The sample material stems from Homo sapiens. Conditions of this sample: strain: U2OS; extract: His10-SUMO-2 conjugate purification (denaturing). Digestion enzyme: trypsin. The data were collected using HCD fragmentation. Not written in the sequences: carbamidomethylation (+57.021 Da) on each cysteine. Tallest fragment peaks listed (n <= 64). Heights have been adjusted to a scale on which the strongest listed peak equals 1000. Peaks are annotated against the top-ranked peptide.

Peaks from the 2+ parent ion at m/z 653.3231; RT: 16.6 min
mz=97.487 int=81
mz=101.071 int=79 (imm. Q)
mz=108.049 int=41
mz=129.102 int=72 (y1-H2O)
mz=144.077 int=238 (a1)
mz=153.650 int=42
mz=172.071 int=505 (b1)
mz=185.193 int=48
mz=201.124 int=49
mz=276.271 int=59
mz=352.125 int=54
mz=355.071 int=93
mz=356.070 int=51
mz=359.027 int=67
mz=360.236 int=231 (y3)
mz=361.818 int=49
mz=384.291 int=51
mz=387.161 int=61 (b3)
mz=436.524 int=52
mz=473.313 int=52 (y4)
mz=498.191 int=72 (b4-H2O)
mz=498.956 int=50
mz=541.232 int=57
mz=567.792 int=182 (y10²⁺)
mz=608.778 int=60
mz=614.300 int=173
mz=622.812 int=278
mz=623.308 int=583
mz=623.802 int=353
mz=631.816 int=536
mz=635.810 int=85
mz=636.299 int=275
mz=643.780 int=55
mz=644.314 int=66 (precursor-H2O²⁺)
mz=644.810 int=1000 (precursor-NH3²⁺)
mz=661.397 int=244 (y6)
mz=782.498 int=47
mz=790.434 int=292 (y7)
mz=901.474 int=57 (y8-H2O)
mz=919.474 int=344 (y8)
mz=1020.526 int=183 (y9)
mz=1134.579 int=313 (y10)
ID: [Carbamyl]-QNTEESTIGRK - 99%
Monoisotopic mass: 1304.6321 Da; Mass error: -0.3 ppm; Bond coverage: 7 of 10; Species: Homo sapiens